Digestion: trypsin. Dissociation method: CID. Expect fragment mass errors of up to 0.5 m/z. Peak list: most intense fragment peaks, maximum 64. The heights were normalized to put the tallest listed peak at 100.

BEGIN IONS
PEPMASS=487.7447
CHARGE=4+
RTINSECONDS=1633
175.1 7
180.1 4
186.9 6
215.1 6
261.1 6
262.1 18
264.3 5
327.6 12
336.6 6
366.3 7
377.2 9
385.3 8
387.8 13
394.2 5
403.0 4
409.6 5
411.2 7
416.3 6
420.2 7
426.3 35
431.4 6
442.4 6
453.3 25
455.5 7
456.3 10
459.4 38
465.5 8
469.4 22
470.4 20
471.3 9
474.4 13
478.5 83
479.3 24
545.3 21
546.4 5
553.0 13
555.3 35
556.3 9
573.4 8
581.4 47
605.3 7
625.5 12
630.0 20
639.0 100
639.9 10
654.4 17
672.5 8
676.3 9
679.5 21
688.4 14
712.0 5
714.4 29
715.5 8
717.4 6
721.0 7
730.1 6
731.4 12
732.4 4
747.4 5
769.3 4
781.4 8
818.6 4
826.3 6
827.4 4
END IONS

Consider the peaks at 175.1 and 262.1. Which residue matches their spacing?
gap=87.0; residue=serine (S); residue mass=87.0

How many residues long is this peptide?
Length: 18 residues.

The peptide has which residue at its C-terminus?
R, arginine.

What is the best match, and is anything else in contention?
EKTTIVDGEGNKADIDSR
Reliability: 0.99

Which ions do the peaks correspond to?
175.1 -> y1 | 262.1 -> y2 | 377.2 -> y3 | 426.3 -> y12+++ | 459.4 -> y13+++ | 478.5 -> b9-H2O++ | 553.0 -> y10++ | 555.3 -> b5-H2O | 573.4 -> b5 | 581.4 -> y11++ | 605.3 -> y5 | 630.0 -> y12-H2O++ | 639.0 -> y12++ | 654.4 -> b6-H2O | 676.3 -> y6 | 679.5 -> y13-H2O++ | 688.4 -> y13++ | 730.1 -> b14++

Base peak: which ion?
That's y12++ at m/z 639.0, in other words the last 12 residues (DGEGNKADIDSR), charge 2+.

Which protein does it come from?
Chaperonin GroEL (groEL, A0A1M5YVS5, Butyrivibrio fibrisolvens), residues 326 to 343.

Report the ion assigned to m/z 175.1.
m/z: 175.1 | Ion: y1 | Description: the last residue (R), charge 1+

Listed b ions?
b5 and b14.